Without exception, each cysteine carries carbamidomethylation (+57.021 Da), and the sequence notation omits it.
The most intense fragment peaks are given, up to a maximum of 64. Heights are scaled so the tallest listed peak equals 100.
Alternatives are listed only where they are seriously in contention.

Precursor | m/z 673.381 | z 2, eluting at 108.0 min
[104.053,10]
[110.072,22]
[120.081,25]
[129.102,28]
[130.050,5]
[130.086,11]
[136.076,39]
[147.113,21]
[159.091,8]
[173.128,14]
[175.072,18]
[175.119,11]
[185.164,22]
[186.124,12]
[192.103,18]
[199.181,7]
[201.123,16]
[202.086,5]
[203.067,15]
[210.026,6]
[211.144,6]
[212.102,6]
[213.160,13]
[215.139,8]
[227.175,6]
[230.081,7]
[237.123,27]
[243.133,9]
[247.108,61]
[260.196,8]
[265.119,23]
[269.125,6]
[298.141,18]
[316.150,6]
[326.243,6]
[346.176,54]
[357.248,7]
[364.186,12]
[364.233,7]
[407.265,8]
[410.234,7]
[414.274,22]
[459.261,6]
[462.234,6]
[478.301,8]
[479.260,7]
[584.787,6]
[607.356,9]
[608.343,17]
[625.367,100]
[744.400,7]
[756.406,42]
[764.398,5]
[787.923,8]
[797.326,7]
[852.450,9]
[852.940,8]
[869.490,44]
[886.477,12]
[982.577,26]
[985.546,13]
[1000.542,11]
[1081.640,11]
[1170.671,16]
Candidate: YTVILMPNGPLK 0.99
Mods: none; Formula: C63H104N14O16S; Monoisotopic mass: 1344.7475 Da; Explained intensity: 67%; Cleavages seen: 9 of 11; Measured neutral mass: 1344.747 Da; Stretches of unproven order: Y1-T2, P7-N8
Fragment ions: Imm-M 104.053; y1-H2O 129.102; y1-NH3 130.086; Imm-Y 136.076; y1 147.113; TV-CO internal 173.128; VI-CO internal 185.164; IL-CO internal 199.181; TV internal 201.123; PL internal 211.144; PN internal 212.102; VI internal 213.160; IL internal 227.175; a2 237.123; b2-H2O 247.108; y2 260.196; b2 265.119; PNG internal 269.125; VIL internal 326.243; b3-H2O 346.176; y3 357.248; b3 364.186; y4 414.274; b4-H2O 459.261; PNGPL internal 479.260; y6-NH3 608.343; y6 625.367; y7 756.406; y8 869.490; y9 982.577; y10 1081.640

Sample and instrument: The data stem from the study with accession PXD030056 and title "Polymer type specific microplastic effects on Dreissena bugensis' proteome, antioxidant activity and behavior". The material is from Dreissena rostriformis bugensis. The sample: material: digestive gland. Peptides were produced with trypsin as the protease. Instrument of acquisition: Q Exactive HF-X.